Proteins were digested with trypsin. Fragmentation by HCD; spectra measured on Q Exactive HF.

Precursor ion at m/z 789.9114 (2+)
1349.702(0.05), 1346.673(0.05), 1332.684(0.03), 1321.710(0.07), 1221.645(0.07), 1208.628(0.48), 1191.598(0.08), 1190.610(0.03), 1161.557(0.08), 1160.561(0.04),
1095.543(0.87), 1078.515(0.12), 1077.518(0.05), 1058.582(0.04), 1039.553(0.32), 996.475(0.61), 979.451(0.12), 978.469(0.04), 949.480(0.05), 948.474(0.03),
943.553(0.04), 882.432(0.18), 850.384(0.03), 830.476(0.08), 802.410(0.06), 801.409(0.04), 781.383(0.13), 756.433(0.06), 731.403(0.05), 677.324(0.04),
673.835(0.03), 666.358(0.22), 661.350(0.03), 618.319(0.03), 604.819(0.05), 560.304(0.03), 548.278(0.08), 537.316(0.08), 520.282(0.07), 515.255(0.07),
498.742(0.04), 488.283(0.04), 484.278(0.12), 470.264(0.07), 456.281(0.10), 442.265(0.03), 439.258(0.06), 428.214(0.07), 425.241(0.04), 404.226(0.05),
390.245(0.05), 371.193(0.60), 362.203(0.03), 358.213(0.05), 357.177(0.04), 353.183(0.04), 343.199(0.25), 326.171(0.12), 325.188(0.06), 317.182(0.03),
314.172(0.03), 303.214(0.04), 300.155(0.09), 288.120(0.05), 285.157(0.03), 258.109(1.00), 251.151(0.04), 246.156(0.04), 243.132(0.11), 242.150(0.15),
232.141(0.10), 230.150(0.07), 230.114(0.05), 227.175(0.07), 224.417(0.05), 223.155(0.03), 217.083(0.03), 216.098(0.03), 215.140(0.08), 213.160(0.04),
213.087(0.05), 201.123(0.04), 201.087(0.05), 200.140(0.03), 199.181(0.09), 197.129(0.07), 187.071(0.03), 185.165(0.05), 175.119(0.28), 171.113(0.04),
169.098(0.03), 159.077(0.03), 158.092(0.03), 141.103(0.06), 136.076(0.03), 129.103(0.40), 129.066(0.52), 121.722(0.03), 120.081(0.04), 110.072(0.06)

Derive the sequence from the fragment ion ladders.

Precursor m/z = 789.9114, charge = 2+, neutral mass = 1577.808 Da.

y ions in order from the C-terminus, measured from water plus a proton (19.018):
y1 175.119: +156.101 = R
y2 303.214: +128.095 = K
y3 390.245: +87.031 = S
y4 537.316: +147.071 = F
y5 666.358: +129.042 = E
y6 781.383: +115.025 = D
y7 882.432: +101.049 = T
y8 996.475: +114.043 = N
y9 1095.543: +99.068 = V
y10 1208.628: +113.085 = L/I
y11 1321.710: +113.082 = L/I
The gap from the last y ion to the whole peptide (MH+) is 257.11, which corresponds to a mass that would fit A + W, or E + Q

b-ion ladder, read starting at the N-terminus, from a single proton (1.007):
b 129.066: +128.059 = a mass that would fit Q, or A + G
b 258.109: +129.043 = E
b 371.193: +113.084 = L/I
b 484.278: +113.085 = L/I

So far the sequence reads [gap 128.059]ELLVNTDEFSKR, with masses in place of the unread parts. Read L as L or I.

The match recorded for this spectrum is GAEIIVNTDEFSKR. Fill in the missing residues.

GA weighs 128.059, for the gap of 128.059.
Peptide mass: 1577.805 Da (calculated).

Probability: 99%
Annotated peaks:
120.081: F immonium
129.066: b2
158.092: y1-NH3
175.119: y1
185.165: internal IV-CO
199.181: internal II-CO
201.087: internal AE
213.160: internal IV
215.140: internal EI-CO
216.098: internal NT
217.083: internal TD
227.175: internal II
230.114: a3
243.132: internal EI
258.109: b3
303.214: y2
314.172: internal AEI
343.199: a4
353.183: b4-H2O
371.193: b4
390.245: y3
456.281: a5
484.278: b5
498.742: y8^2
537.316: y4
548.278: y9^2
604.819: y10^2
666.358: y5
781.383: y6
882.432: y7
978.469: y8-H2O
979.451: y8-NH3
996.475: y8
1078.515: y9-NH3
1095.543: y9
1190.610: y10-H2O
1191.598: y10-NH3
1208.628: y10
1321.710: y11
Apparently also in the isolation window: TKQYDIVIVDTAGR/2 at m/z 789.93, with b2 230.150, y2 232.141, y4 404.226, y6 618.319, y7 731.403, y8 830.476, y9 943.553, y10 1058.582, y11 1221.645, y12 1349.702